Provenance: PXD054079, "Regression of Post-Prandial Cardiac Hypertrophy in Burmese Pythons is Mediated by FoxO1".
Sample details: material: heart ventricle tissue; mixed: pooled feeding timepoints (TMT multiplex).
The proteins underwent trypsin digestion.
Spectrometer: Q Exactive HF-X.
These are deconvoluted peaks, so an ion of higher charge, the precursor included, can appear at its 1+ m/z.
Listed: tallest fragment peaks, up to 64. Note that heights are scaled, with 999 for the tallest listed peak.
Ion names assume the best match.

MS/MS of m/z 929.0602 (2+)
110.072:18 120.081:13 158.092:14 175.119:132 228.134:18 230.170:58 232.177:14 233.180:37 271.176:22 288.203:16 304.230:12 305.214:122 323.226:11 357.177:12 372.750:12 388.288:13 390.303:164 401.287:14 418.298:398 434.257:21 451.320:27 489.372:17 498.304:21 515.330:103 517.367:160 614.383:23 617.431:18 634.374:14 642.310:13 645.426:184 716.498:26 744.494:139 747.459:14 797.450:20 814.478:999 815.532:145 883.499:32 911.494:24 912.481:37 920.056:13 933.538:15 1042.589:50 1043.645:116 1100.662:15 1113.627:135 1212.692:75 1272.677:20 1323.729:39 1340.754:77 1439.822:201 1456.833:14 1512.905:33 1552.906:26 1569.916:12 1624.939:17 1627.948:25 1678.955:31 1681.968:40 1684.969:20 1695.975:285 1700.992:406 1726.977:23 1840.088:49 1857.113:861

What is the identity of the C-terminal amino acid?
R (arginine).

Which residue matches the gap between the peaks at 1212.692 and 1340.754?
The separation is 128.062, consistent with glutamine (Q) at residue mass 128.059.

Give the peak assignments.
  175.119 y1 +R
  288.203 y2 +L
  401.287 y3 +I
  515.330 y4 +N
  814.478 y7 +GLE
  1042.589 y9 +LN(+0.98)
  1113.627 y10 +A
  1212.692 y11 +V
  1340.754 y12 +Q
  1439.822 y13 +V
  418.298 b1 +(+304.21)-I
  517.367 b2 +V
  645.426 b3 +Q
  744.494 b4 +V
  815.532 b5 +A
  1043.645 b7 +LN(+0.98)
  1100.662 b8 +G
  1456.833 b11 +LEN
  1569.916 b12 +I
  158.092 y1-NH3
  271.176 y2-NH3
  498.304 y4-NH3
  797.450 y7-NH3
  911.494 y8-H2O
  912.481 y8-NH3
  1323.729 y12-NH3
  390.303 a1
  489.372 a2
  617.431 a3
  716.498 a4
  920.056 precursor-H2O^2
  1857.113 precursor
  228.134 int. VQ
  357.177 int. LEN
  305.214 whole tag

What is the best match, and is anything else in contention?
(+304.21)-IVQVALN(+0.98)GLENILR
Posterior probability: 99%